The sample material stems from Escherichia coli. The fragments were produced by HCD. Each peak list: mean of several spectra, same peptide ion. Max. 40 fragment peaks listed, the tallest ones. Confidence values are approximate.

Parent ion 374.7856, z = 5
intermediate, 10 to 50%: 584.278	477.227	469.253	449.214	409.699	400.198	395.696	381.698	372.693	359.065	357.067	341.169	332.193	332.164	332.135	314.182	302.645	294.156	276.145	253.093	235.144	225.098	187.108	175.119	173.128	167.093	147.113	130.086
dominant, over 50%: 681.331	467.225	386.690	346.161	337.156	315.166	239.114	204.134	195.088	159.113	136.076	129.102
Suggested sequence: HTVEHSVYVHPDHQGK
ID confidence: 99%
PTMs: none
Chemical formula: C82H120N26O25
Calculated mass: 1868.8918 Da
Cleavages seen: 13 of 15
Protein's organism: Escherichia coli
Order not shown by the fragments: H1-T2, V3-E4
Peak identities:
* 129.102 = y1-18
* 130.086 = y1-17
* 136.076 = imm. Y
* 147.113 = y1
* 187.108 = y2-17
* 204.134 = y2
* 225.098 = internal-HS
* 239.114 = b2
* 253.093 = internal-DH
* 302.645 = b5^2
* 314.182 = y3-18
* 315.166 = y3-17
* 332.164 = y6-18^2
* 332.193 = y3
* 337.156 = b6-18^2
* 341.169 = y6^2
* 346.161 = b6^2
* 386.690 = b7-18^2
* 395.696 = b7^2
* 400.198 = internal-YVH
* 409.699 = y7^2
* 449.214 = b4-18
* 467.225 = b4
* 469.253 = y4
* 477.227 = b8^2
* 584.278 = y5
* 681.331 = y6